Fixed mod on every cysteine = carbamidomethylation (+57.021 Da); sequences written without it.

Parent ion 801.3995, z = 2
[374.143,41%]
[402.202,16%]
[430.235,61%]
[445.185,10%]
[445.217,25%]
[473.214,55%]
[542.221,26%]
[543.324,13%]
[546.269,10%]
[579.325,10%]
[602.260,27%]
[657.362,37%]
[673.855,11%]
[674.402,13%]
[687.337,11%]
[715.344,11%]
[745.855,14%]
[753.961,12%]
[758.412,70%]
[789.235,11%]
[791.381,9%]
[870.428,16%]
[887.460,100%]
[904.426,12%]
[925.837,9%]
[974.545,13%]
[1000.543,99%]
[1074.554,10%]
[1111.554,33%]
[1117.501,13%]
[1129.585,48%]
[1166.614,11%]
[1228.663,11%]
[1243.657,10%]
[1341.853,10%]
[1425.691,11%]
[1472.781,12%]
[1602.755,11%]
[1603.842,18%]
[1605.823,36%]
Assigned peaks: nothing assigned
Sequence: no peptide assigned
Neutral mass: 1600.784 Da

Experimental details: The sample was taken from Mus musculus. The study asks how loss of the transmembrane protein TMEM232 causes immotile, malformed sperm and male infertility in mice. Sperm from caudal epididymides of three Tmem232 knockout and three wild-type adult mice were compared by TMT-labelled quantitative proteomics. Protease for the digest: trypsin. Recorded on timsTOF Pro. These are deconvoluted peaks, so an ion of higher charge, the precursor included, can appear at its 1+ m/z.